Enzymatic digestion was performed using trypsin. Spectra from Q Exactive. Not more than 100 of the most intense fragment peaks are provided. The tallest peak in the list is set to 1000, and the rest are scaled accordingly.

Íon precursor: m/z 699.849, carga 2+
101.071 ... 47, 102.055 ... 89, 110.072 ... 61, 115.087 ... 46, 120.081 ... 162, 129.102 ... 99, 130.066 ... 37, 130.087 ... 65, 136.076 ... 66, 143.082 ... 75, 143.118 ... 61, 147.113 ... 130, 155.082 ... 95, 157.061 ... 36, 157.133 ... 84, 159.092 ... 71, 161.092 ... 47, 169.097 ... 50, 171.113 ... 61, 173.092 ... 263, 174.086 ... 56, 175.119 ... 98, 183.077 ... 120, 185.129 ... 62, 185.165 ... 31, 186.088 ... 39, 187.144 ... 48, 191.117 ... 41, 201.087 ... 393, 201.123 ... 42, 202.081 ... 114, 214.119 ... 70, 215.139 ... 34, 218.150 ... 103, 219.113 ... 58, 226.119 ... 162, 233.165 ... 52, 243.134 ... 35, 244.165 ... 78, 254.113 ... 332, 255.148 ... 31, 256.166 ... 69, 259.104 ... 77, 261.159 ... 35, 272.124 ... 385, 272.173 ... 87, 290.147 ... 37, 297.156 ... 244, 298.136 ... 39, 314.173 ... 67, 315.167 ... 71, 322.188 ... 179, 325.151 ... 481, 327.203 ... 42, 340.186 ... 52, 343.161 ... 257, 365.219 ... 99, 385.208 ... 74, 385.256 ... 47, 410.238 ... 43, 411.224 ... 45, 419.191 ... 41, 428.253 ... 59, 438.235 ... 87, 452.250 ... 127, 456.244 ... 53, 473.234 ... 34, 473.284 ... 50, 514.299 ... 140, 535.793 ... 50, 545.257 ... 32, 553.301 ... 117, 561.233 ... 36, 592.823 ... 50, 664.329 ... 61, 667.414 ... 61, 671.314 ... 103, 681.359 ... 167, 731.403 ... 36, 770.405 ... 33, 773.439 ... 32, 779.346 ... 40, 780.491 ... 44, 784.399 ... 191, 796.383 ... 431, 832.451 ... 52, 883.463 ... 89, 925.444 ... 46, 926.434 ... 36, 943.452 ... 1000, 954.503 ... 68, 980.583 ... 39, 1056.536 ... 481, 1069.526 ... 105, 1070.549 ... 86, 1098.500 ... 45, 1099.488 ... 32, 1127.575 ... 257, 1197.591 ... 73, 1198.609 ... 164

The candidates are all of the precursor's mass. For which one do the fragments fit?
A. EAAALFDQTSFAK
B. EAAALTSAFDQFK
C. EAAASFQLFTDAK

Answer: A
Matches among the b and y ions: 15 for A, 9 for B and 8 for C.

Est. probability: 0.99
Ions assigned:
101.071: Imm-Q
102.055: a1
115.087: internal AA-CO
120.081: Imm-F
129.102: y1-H2O
130.087: y1-NH3
143.082: internal AA
147.113: y1
157.133: internal AL-CO
173.092: a2
183.077: b2-H2O
185.129: internal AL
191.117: internal FA-CO
201.087: b2
201.123: y2-NH3
214.119: internal AAA
218.150: y2
219.113: internal FA
233.165: internal LF-CO
254.113: b3-H2O
256.166: internal AAL
261.159: internal LF
272.124: b3
315.167: a4
325.151: b4-H2O
327.203: internal AAAL
343.161: b4
365.219: y3
428.253: a5
438.235: b5-H2O
452.250: y4
456.244: b5
553.301: y5
664.329: y6-NH3
681.359: y6
796.383: y7
925.444: y8-H2O
926.434: y8-NH3
943.452: y8
1056.536: y9
1127.575: y10
1198.609: y11